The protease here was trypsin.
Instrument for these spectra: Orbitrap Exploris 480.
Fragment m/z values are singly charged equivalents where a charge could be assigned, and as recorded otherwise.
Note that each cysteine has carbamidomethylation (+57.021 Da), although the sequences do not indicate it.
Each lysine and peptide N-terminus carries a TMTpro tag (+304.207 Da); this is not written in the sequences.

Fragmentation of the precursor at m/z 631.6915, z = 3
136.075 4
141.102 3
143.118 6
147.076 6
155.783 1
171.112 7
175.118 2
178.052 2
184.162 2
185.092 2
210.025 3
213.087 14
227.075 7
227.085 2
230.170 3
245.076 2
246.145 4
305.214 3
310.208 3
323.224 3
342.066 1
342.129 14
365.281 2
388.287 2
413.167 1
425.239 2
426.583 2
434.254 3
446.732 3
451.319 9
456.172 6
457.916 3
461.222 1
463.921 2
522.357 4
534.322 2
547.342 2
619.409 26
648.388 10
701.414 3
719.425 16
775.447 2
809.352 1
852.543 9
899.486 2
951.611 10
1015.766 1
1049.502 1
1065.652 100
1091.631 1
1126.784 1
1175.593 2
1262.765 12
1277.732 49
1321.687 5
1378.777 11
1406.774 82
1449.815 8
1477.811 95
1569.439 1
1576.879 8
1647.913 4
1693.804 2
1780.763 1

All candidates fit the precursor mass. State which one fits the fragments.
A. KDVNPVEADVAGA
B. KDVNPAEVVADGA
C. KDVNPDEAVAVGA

C, that is, KDVNPDEAVAVGA.

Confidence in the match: firm
Identified fragments: 143.118 -> int AV-CO; 147.076 -> y2+; 171.112 -> int AV; 185.092 -> int PD-CO; 213.087 -> int PD; 245.076 -> int DE; 246.145 -> y3+; 305.214 -> whole tag; 342.129 -> int PDE; 413.167 -> int PDEA; 456.172 -> int NPDE; 852.543 -> b2+; 951.611 -> b3+; 1065.652 -> b4+; 1277.732 -> b6+; 1378.777 -> a7+; 1406.774 -> b7+; 1449.815 -> a8+; 1477.811 -> b8+; 1576.879 -> b9+; 1647.913 -> b10+